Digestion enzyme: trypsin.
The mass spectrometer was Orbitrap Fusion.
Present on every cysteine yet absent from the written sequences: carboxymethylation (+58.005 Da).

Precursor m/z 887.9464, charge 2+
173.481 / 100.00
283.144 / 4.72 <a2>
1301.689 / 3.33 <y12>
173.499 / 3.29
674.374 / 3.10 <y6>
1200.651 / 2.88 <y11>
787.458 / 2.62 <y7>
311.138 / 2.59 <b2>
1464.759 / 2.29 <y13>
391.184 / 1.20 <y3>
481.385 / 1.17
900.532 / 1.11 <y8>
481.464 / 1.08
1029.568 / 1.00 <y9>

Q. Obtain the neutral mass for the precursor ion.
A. 1773.878 Da, obtained as 2 × (m/z − 1.00728).

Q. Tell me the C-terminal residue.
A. K, that is, lysine.

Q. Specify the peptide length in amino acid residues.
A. 15 residues in total.

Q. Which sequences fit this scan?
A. YFYTGNEILGLIDEK [99%]

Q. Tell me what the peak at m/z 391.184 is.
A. The m/z 391.184 peak is y3, meaning the last 3 residues (DEK), charge 1+.